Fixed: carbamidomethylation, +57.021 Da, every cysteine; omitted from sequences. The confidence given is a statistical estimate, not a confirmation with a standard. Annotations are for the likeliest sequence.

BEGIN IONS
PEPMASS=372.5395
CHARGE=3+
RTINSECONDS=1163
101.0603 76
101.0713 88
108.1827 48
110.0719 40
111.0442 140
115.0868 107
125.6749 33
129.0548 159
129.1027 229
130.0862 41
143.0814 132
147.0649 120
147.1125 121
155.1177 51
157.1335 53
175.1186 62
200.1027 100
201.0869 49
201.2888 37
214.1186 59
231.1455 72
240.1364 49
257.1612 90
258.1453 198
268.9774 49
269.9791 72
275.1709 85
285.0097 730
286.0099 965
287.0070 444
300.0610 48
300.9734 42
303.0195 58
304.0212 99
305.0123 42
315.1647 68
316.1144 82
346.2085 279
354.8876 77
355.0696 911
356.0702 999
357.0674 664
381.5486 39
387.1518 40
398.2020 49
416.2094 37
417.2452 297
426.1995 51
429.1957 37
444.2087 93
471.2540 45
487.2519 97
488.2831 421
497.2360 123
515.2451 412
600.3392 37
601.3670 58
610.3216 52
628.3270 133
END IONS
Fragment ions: 147.1125 is y1 +K; 275.1709 is y2 +Q; 346.2085 is y3 +A; 417.2452 is y4 +A; 488.2831 is y5 +A; 601.3670 is y6 +L; 315.1647 is b3 +KAD; 444.2087 is b4 +E; 515.2451 is b5 +A; 628.3270 is b6 +L; 129.1027 is y1-H2O; 130.0862 is y1-NH3; 257.1612 is y2-H2O; 258.1453 is y2-NH3; 471.2540 is y5-NH3; 426.1995 is b4-H2O; 497.2360 is b5-H2O; 610.3216 is b6-H2O; 487.2519 is a5; 214.1186 is internal-AAA; 316.1144 is internal-ADE; 387.1518 is internal-ADEA; 429.1957 is internal-DEAL; 101.0713 is imm(Q)
Putative peptide: KADEALAAAQK
ID confidence: high
Modified residues: none | Error: -1.4 ppm | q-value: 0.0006 | Precursor neutral mass: 1114.597 Da

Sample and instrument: Digested with trypsin.